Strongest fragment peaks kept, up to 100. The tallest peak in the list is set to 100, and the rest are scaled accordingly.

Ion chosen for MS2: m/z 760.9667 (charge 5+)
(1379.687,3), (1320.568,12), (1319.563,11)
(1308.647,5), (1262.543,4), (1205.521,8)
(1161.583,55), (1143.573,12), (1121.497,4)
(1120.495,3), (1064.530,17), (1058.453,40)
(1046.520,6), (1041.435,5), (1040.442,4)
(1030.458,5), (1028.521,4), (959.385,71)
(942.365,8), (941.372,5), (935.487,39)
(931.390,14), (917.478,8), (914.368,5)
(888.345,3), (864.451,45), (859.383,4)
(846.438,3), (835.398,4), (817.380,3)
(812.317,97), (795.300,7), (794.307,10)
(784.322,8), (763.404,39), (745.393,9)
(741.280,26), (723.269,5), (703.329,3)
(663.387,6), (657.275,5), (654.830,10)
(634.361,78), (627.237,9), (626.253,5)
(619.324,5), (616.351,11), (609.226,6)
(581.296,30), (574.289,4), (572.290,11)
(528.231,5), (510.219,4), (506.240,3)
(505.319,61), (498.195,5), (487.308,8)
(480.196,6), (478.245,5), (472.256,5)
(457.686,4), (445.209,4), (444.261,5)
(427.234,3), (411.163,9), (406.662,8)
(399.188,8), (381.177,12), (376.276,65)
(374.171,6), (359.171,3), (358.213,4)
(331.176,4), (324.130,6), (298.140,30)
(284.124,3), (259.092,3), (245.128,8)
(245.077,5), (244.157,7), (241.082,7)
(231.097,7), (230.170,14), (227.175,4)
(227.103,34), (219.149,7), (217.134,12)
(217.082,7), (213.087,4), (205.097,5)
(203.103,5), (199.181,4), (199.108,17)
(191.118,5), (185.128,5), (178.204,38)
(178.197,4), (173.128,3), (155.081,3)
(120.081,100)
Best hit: ADHSSENAFVFGGPFLTDESSLLAFPEATEEEK[+229.1629] (secure)
Modifications: a TMT 6/10/11-plex tag on K33; Precursor mass error: +0.7 ppm; Share of listed intensity explained: 88%; Bond coverage: 21 of 32; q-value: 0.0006; Species: Mus musculus; Observed mass: 3799.797 Da
Assigned peaks: 120.081 imm F, 155.081 internal GP, 185.128 internal LA, 199.108 internal PE-CO, 199.181 internal LL-CO, 203.103 internal TE-CO, 205.097 internal FG, 213.087 internal TE-H2O, 217.082 internal SE, 217.134 internal PF-CO, 227.103 internal PE, 227.175 internal LL, 230.170 tag ion, 231.097 internal TE, 241.082 internal EE-H2O, 244.157 y2-H2O(2+), 245.077 internal DE, 245.128 internal PF, 259.092 internal EE, 298.140 internal PEA, 324.130 b3, 358.213 internal PFL, 359.171 internal FGGP, 374.171 internal FPE, 376.276 y1, 399.188 internal PEAT, 406.662 b8(2+), 411.163 b4, 445.209 internal AFPE, 480.196 b9(2+), 487.308 y2-H2O, 498.195 b5, 505.319 y2, 528.231 internal PEATE, 572.290 y8-H2O(2+), 574.289 internal PFLTD, 581.296 y8(2+), 609.226 b6-H2O, 616.351 y3-H2O, 627.237 b6, 634.361 y3, 654.830 y9(2+), 657.275 internal PEATEE, 703.329 internal PFLTDE, 723.269 b7-H2O, 741.280 b7, 745.393 y4-H2O, 763.404 y4, 784.322 a8, 794.307 b8-H2O, 812.317 b8, 846.438 y5-H2O, 864.451 y5, 917.478 y6-H2O, 931.390 a9, 935.487 y6, 941.372 b9-H2O, 942.365 b9-NH3, 959.385 b9, 1030.458 a10, 1040.442 b10-H2O, 1041.435 b10-NH3, 1046.520 y7-H2O, 1058.453 b10, 1064.530 y7, 1143.573 y8-H2O, 1161.583 y8, 1205.521 b11, 1262.543 b12, 1308.647 y9, 1319.563 b13, 1320.568 b13 M+1, 1379.687 y10

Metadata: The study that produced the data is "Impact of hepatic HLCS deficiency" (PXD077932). Source species: Mus musculus. The sample: run type: fraction series; material: liver; genotype: Hlcs floxed; time: 24 h fasted; tmt mix: eGFP-injected control and iCre-injected Hlcs liver knockout; fraction: 15. Digestion protease: trypsin. Mass spectrometer: Orbitrap Fusion Lumos. Fragmentation method: HCD.